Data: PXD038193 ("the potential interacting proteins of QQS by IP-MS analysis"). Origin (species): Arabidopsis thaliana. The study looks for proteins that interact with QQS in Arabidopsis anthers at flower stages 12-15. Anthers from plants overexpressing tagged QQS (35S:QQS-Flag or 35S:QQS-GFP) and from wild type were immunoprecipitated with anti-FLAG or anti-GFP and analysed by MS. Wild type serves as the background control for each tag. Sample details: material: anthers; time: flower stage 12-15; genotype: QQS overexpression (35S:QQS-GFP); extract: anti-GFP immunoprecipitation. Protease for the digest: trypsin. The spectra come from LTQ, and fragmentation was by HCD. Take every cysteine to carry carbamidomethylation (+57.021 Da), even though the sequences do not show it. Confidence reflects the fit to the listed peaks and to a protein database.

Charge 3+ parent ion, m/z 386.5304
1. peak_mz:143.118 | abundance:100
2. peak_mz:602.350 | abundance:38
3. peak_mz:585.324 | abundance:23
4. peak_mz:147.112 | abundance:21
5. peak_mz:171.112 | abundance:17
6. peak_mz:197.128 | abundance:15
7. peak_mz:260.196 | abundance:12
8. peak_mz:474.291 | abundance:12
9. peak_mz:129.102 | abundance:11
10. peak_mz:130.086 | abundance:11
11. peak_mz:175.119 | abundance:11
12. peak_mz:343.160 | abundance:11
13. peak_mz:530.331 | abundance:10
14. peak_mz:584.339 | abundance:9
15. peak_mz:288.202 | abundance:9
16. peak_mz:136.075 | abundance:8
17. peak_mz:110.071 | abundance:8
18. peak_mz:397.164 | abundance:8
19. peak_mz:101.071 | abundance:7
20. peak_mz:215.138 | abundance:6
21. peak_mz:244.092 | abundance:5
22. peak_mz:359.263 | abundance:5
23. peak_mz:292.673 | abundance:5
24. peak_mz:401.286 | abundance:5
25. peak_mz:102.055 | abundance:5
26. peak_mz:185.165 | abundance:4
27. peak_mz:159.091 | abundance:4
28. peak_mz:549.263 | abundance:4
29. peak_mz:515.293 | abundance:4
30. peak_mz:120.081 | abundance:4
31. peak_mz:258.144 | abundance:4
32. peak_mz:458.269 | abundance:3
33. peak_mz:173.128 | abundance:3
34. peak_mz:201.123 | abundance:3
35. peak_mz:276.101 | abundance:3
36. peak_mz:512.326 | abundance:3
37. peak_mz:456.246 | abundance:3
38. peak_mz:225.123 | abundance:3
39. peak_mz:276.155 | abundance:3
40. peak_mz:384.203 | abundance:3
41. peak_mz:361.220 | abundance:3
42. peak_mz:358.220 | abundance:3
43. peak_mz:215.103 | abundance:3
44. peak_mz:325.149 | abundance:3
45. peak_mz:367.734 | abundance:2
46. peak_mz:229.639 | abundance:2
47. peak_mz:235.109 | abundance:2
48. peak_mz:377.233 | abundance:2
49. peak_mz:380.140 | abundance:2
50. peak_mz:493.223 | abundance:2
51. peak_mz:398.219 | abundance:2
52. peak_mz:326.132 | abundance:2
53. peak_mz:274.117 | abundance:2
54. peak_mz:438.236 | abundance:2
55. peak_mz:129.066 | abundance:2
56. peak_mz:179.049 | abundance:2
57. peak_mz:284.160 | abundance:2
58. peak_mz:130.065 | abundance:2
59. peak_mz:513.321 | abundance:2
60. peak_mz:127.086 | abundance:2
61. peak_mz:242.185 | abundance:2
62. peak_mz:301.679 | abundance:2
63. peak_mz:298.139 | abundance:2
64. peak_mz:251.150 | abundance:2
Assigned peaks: 147.11 = y1 +K; 276.16 = y2 +E; 549.26 = y4 +SW; 397.16 = b3 +CVH; 129.10 = y1-H2O; 130.09 = y1-NH3; 258.14 = y2-H2O; 102.06 = immonium E; 110.07 = immonium H; 159.09 = immonium W
Suggested sequence: CVHLVSWEK, moderate, 70%